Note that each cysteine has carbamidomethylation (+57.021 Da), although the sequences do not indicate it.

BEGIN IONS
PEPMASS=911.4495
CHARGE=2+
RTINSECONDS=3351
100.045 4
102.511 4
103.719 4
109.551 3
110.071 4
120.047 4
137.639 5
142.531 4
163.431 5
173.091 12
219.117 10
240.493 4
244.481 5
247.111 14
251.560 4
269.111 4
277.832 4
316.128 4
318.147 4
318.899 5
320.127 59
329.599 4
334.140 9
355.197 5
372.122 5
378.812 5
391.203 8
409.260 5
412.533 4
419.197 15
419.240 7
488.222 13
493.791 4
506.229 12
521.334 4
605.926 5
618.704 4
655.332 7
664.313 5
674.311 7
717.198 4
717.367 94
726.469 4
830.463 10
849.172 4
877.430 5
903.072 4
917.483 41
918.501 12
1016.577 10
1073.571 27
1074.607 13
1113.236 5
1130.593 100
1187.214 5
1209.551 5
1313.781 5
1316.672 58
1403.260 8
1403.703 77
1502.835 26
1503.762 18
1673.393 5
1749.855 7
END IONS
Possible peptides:
1. TAM[Oxidation]VSWGGVSIPNSPFR, near certain
Modifications: oxidation on M3
Matched intensity: 66%
Protein: Filamin-A (FLNA, P21333)
Location: 744-760
Precursor neutral mass: 1820.884 Da
Residues whose order the peaks leave open: T1-A2, G8-V9, S10-I11, P12-S14, P15-R17
Annotated peaks: 173.091: b2 | 219.117: internal M[Oxidation]V-CO | 247.111: internal M[Oxidation]V | 318.147: internal AM[Oxidation]V | 320.127: b3 | 334.140: internal M[Oxidation]VS | 355.197: b4-CH4SO | 391.203: a4 | 419.197: b4 | 419.240: y3 | 506.229: b5 | 717.367: y6 | 917.483: y8 | 1073.571: y10 | 1130.593: y11 | 1316.672: y12 | 1403.703: y13

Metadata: Sample origin: Homo sapiens. Fragmentation technique: HCD.